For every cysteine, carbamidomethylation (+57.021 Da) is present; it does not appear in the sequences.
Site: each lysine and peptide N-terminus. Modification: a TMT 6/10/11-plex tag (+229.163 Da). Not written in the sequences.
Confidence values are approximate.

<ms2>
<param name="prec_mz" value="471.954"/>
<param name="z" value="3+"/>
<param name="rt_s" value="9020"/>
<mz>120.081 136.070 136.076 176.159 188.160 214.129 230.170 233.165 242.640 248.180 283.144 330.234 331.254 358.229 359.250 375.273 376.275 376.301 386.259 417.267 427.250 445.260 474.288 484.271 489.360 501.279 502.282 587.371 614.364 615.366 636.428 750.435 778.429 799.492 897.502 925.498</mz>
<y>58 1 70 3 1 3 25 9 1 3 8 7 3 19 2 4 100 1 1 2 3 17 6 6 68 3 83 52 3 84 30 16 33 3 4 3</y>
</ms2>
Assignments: y1+ +K 376.275; y2+ +I 489.360; y3+ +F 636.428; y4+ +Y 799.492; b1+ +Q 358.229; b2+ +S 445.260; b3+ +G 502.282; b4+ +L 615.366; b5+ +Y 778.429; b6+ +F 925.498; y1-NH3+ 359.250; b2-H2O+ 427.250; b3-H2O+ 484.271; a1+ 330.234; a2+ 417.267; a3+ 474.288; a4+ 587.371; a5+ 750.435; a6+ 897.502; Imm-F 120.081; Imm-Y 136.076; intact tag 230.170
Candidate peptides: {"QSGLYFIK": 0.99}
PTMs: only the fixed ones
Calculated monoisotopic mass: 1412.8433 Da
Backbone bonds with an ion: 7 of 7
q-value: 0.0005
Organism: Homo sapiens
Observed mass: 1412.840 Da
Order taken from the database: none

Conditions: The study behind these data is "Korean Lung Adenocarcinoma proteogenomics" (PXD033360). The sample analysed here came from Homo sapiens. Sample details: material: lung tissue; clinical group: never-smoker lung adenocarcinoma without EGFR or ALK alteration; extract: tryptic peptides, high-pH reversed-phase fraction, global proteome; fraction: 21. Enzyme: trypsin. Note that the data were acquired on Q Exactive with HCD fragmentation.